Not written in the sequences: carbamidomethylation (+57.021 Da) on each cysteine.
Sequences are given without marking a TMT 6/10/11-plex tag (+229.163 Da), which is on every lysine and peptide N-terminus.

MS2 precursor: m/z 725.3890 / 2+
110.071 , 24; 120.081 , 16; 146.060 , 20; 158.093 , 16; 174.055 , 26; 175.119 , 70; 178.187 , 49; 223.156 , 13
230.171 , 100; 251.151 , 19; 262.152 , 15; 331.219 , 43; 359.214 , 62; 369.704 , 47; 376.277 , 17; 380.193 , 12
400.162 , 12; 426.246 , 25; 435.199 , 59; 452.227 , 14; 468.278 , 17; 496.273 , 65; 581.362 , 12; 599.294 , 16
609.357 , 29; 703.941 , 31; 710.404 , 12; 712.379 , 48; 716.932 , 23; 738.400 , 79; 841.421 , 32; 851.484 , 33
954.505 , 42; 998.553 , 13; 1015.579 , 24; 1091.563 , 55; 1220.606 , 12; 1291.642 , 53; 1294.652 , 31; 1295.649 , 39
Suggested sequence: EHLELFW(kyn)SR
Match probability: 0.90
Elemental formula: C64[13C]4H101N16[15N]O18
Calculated monoisotopic mass: 1448.7615 Da
Precursor mass error: +1.3 ppm
Backbone bonds with an ion: 8 of 8
Observed mass: 1448.763 Da
Residues the ladder does not order: none
Peak annotations:
- H immonium, 110.071
- F immonium, 120.081
- y1-NH3, 158.093
- y1, 175.119
- internal-HL-CO, 223.156
- whole tag, 230.171
- internal-HL, 251.151
- y2, 262.152
- a1, 331.219
- b1, 359.214
- b4++, 369.704
- internal-HLE, 380.193
- b5++, 426.246
- y3-NH3, 435.199
- y3, 452.227
- a2, 468.278
- b2, 496.273
- a3, 581.362
- y4, 599.294
- b3, 609.357
- a4, 710.404
- y5, 712.379
- b4, 738.400
- y6, 841.421
- b5, 851.484
- y7, 954.505
- b6, 998.553
- y8, 1091.563

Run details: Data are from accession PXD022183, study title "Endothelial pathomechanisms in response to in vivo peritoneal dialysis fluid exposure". This sample is of Homo sapiens origin. Proteolysis was carried out with trypsin. How were the spectra acquired? On Q Exactive, using HCD.